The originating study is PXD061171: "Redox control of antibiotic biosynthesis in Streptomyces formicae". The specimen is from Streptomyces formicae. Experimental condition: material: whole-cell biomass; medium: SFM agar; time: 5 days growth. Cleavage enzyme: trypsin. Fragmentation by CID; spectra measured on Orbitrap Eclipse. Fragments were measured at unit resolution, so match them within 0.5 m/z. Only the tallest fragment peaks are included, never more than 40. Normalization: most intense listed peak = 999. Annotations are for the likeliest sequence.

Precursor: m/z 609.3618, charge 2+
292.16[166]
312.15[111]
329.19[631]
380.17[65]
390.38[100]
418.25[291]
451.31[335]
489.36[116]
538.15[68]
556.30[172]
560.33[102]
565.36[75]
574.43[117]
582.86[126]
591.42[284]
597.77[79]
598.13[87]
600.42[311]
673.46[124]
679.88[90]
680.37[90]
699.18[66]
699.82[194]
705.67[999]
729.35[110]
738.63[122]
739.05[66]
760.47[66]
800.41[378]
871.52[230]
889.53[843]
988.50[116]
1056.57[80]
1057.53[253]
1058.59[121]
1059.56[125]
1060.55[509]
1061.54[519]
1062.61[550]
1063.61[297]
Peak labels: 329.19 -> y3 +PGR, 729.35 -> y7, 800.41 -> y8 +A, 418.25 -> b1 +[TMTpro]-I, 489.36 -> b2 +A, 560.33 -> b3 +A, 673.46 -> b4 +L, 760.47 -> b5 +S, 889.53 -> b6 +E, 312.15 -> y3-NH3, 871.52 -> b6-H2O, 390.38 -> a1, 600.42 -> precursor-H2O++
Match: [TMTpro]-IAALSEPGR
Estimated confidence: near certain, 99%
Other contenders: nothing close
Calculated mass: 1216.7100 Da
Explained intensity: 37%
Bond coverage: 6 of 8
Organism: Streptomyces formicae
Stretches of unproven order: P7-R9